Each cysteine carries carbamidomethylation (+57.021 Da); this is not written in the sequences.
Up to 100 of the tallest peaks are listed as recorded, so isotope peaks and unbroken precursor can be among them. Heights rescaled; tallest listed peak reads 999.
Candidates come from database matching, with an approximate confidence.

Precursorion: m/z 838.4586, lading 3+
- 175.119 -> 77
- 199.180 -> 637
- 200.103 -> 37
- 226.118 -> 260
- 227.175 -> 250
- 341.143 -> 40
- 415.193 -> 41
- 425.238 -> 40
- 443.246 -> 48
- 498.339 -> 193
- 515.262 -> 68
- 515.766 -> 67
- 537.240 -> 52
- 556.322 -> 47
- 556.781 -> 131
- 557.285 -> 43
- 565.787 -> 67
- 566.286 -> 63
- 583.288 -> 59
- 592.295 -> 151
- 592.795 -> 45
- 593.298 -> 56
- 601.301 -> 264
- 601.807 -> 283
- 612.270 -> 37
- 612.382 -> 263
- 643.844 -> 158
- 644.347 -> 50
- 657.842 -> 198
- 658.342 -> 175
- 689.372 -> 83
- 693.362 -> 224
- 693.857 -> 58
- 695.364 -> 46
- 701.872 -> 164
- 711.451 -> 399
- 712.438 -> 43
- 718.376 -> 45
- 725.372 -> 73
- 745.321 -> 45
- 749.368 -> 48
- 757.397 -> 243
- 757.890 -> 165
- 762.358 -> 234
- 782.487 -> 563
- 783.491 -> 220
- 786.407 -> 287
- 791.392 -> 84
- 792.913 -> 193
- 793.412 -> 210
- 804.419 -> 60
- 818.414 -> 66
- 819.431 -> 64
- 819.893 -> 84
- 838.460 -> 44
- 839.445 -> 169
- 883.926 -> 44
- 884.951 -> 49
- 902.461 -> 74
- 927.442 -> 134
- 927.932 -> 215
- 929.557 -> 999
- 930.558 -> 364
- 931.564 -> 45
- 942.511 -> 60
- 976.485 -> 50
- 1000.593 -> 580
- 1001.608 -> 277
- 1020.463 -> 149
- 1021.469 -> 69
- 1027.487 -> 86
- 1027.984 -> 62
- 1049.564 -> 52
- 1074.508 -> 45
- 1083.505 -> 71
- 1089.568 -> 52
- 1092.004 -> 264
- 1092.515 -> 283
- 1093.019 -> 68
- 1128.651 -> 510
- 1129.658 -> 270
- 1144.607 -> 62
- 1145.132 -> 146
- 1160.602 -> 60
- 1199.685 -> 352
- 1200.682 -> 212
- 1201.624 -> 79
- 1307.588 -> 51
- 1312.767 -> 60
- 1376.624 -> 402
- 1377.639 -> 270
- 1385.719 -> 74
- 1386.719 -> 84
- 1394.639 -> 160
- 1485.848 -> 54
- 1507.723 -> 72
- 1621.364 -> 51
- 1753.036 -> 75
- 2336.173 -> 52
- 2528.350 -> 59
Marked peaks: y1 +R = 175.119, y4 +PLL = 498.339, y5 +N = 612.382, y6 +V = 711.451, y7 +A = 782.487, y8 +F = 929.557, y9 +A = 1000.593, y10 +Q = 1128.651, y11 +A = 1199.685, y12 +L = 1312.767, b2 +PQ = 226.118, b3 +N(deam) = 341.143, b7 = 762.358, b10^2 +PGI = 515.262, b11^2 +T = 565.787, b12^2 +A = 601.301, b13^2 +L = 657.842, b14 +A = 1385.719, b14^2 = 693.362, b15^2 +Q = 757.397, b16^2 +A = 792.913, y10-NH3^2 = 556.322, b7-NH3 = 745.321, b11-H2O^2 = 556.781, b12-H2O^2 = 592.295, prec^3 = 838.460, internal LL-CO = 199.180, internal AQ = 200.103, internal LL = 227.175, b10^2 isotope = 515.766, b11-H2O^2 isotope = 557.285, b11^2 isotope = 566.286, b12-H2O^2 isotope = 592.795, b12-H2O^2 2nd isotope = 593.298, b12^2 isotope = 601.807, b13^2 isotope = 658.342, y7 isotope = 783.491, b16^2 isotope = 793.412, y8 isotope = 930.558, y8 2nd isotope = 931.564, y10 isotope = 1129.658, y11 isotope = 1200.682, b14 isotope = 1386.719
Top candidate: PQN(deam)GINHPGITALAQAFAVNPLLR 0.98
Calculated mass: 2512.3550 Da
Explained intensity: 62%
Backbone bonds with an ion: 15 of 23
From protein: Ran GTPase-activating protein 1 (RANGAP1, P46060)
Location: 216-239
Order not shown by the fragments: P1-Q2, G4-H7, P8-I10, P21-L23

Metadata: The sample was obtained from Homo sapiens. Experimental condition: run type: fraction series; strain: Hep3B; material: cells; health: hepatocellular carcinoma; method: Q Exactive, data-dependent LC-MS/MS; fraction: fraction 21. Precursor fragmentation: HCD.